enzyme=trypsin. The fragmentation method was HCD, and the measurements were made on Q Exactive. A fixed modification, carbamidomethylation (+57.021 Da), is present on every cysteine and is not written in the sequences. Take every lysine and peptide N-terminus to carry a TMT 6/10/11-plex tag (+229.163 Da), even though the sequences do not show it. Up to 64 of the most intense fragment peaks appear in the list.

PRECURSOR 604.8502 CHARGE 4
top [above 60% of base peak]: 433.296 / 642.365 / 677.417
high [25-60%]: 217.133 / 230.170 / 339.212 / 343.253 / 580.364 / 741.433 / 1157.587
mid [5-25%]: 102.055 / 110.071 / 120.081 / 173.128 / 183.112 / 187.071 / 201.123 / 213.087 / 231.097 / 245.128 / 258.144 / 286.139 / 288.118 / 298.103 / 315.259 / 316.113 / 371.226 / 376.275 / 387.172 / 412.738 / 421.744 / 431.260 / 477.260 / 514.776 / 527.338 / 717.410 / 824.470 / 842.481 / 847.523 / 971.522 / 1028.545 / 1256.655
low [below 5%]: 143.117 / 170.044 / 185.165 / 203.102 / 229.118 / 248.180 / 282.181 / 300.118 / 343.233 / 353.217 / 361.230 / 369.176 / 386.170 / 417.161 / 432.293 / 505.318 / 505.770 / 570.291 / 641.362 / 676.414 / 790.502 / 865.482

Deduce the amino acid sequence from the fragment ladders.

The precursor ion at m/z 604.8502 carries charge 4+, so its neutral mass is 2415.372 Da.

For the y series, read from the C-terminus and start from water plus a proton (19.018):
y1 376.275: +357.257 = K(+229.16)
y2 433.296: +57.021 = G
y3 580.364: +147.068 = F
y4 677.417: +97.053 = P
y5 790.502: +113.085 = L/I
y6 847.523: +57.021 = G
Taking the last y ion from MH+ leaves 1568.86 = a gap, not read here

The b ladder begins at 1.007 (a proton) and is read from the N-terminus:
b1 343.253: +342.246 = L/I with the terminal +229.16
b3 527.338: +184.085 = a gap that fits P + S (order open)
b4 642.365: +115.027 = D
b5 741.433: +99.068 = V
b6 842.481: +101.048 = T
b7 971.522: +129.041 = E
b8 1028.545: +57.023 = G
b9 1157.587: +129.042 = E
b10 1256.655: +99.068 = V

Given the precursor mass, the b ion at 1256.655 and the y ion at 847.523 break bonds that are 313.21 apart: a gap, not read here

Putting the steps together: L<gap 184.085>DVTEGEV<gap 313.21>GLPFGK. This is not a full sequence. L is written for L/I.

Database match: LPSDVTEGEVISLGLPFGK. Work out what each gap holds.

184.085 = PS (calculated 184.085)
313.21 = ISL (calculated 313.200)
Its calculated mass is 2415.367 Da, and the precursor gives 2415.372.

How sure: 99%
Labelled peaks:
E immonium: 102.06
F immonium: 120.08
int. VT-CO: 173.13
int. VT-H2O: 183.11
int. EG: 187.07
int. VT: 201.12
int. TE-CO: 203.10
int. TE-H2O: 213.09
int. PF-CO: 217.13
int. EV: 229.12
whole tag: 230.17
int. TE: 231.10
int. PF: 245.13
int. SLG: 258.14
int. GEV: 286.14
int. TEG: 288.12
int. EGE-H2O: 298.10
int. PSD: 300.12
a1: 315.26
int. EGE: 316.11
y4++: 339.21
b1: 343.25
int. ISLG: 371.23
y1: 376.28
int. TEGE: 417.16
y2: 433.30
b3: 527.34
y3: 580.36
b4: 642.37
y4: 677.42
b5: 741.43
y5: 790.50
b6-H2O: 824.47
b6: 842.48
y6: 847.52
b7: 971.52
b8: 1028.55
b9: 1157.59
b10: 1256.66